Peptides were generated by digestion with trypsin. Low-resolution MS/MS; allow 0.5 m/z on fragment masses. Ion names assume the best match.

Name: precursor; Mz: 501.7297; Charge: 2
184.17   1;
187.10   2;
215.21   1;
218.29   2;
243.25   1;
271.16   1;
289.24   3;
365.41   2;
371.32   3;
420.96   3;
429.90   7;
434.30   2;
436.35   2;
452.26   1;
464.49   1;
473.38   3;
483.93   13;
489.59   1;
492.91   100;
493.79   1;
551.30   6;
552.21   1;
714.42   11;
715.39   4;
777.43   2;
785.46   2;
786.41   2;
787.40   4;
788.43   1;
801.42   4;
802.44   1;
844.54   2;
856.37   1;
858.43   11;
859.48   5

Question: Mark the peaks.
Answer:
y4	436.35
y5 +D	551.30
y6 +Y	714.42
y7 +S	801.42
y8 +G	858.43
y8^2	429.90
y9^2 +S	473.38
b4	289.24
y8-H2O^2	420.96
precursor-H2O^2	492.91
y5 M+1	552.21
y6 M+1	715.39
y7 M+1	802.44
y8 M+1	859.48

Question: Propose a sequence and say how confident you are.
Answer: GSGSYDAFAK
How sure: 0.99

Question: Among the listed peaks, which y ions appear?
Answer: y4, y5, y6, y7, y8 and y9.

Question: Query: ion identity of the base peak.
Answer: At m/z 492.91 the ion is precursor-H2O^2, which denotes the whole peptide after loss of water.